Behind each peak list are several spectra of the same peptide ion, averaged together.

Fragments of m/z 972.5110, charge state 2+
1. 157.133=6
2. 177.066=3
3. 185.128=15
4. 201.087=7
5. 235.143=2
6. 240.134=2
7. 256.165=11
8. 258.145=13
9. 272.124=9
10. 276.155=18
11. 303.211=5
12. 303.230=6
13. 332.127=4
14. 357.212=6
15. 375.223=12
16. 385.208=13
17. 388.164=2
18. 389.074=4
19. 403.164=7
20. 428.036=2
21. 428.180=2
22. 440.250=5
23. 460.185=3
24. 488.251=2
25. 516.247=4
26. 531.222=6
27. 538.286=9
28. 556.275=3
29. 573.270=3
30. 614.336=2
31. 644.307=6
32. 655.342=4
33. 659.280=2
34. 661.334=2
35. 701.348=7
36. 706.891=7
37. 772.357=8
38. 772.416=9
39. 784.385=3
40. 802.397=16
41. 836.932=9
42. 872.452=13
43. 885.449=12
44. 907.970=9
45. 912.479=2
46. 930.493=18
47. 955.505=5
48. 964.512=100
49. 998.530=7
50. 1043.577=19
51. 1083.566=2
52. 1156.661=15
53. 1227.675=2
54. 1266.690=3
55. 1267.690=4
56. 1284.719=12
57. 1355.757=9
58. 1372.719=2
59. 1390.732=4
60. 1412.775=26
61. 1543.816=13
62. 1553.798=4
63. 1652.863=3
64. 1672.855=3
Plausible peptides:
#1 IAAEM(ox)GAQIIKTYYVEK, probability 0.99
Modifications: oxidation on M5; Elemental formula: C88H142N20O27S; Share of listed intensity explained: 48%; Source protein: 3-hydroxy-5-phosphonooxypentane-2,4-dione thiolase (lsrF, P76143); Residues: 193-209; Taxon: Escherichia coli; Residues whose order the peaks leave open: I1-A2, E16-K17
Annotation: 1412.775: y(12)+; 1043.577: y(8)+; 276.155: y(2)+; 930.493: y(7)+; 802.397: y(6)+; 185.128: b(2)+; 1156.661: y(9)+; 385.208: b(4)+; 258.145: y(2)-H2O+; 375.223: y(3)+; 1284.719: y(10)+; 256.165: b(3)+; 272.124: internal AAE; 538.286: y(4)+; 1355.757: y(11)+; 201.087: internal AE; 706.891: y(12)++; 701.348: y(5)+; 357.212: y(3)-H2O+; 157.133: a(2)+; 1267.690: y(10)-NH3+; 784.385: y(6)-H2O+; 556.275: internal KTYY; 912.479: y(7)-H2O+; 428.180: internal TYY

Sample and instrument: The origin of the sample is Escherichia coli. The fragments were produced by HCD.